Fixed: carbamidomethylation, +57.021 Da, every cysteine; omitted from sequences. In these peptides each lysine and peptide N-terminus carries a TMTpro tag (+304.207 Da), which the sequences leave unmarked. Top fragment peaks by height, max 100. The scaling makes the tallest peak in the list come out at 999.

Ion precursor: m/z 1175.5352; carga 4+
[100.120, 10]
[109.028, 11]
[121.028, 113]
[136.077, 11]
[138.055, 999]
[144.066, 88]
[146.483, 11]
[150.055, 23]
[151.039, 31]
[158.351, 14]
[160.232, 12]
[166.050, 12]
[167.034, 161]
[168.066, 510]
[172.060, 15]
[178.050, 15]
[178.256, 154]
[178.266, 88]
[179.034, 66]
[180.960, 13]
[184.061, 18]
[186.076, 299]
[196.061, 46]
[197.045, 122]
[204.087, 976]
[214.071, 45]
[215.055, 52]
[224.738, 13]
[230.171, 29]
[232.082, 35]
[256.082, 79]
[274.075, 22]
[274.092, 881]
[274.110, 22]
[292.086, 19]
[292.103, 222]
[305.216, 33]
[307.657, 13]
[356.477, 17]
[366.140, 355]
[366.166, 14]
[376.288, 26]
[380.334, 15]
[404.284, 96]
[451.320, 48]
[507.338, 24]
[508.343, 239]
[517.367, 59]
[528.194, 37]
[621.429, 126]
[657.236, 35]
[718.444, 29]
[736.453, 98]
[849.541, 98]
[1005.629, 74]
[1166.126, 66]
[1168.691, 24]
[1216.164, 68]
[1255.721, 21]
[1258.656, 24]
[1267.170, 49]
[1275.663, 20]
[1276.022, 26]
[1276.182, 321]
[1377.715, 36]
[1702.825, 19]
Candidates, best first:
- VISNNCTSYGVLDIGK carrying about 2351 Da of N-glycan of unsettled composition (0.90)
Observed mass: 4698.112 Da
Assignments:
- y1, 451.320
- y2, 508.343
- y3, 621.429
- y4, 736.453
- y5, 849.541
- y7, 1005.629
- y8, 1168.691
- y9, 1255.721
- b1, 404.284
- b2, 517.367
- b4, 718.444
- a1, 376.288
- HexNAc fragment oxonium, 138.055
- HexNAc fragment oxonium, 144.066
- HexNAc-2H2O oxonium, 168.066
- HexNAc-H2O oxonium, 186.076
- HexNAc oxonium, 204.087
- HexHexNAc oxonium, 366.140
- Hex2HexNAc oxonium, 528.194
- Y1^2, 1276.182
- Y2^2, 1377.715
- imm(Y), 136.077
- cleaved tag, 305.216

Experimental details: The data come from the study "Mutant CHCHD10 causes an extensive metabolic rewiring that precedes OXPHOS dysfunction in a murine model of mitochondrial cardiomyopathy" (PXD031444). The biological material was derived from Mus musculus. Cleaved with trypsin. Note that the data were acquired on Orbitrap Fusion Lumos with HCD fragmentation.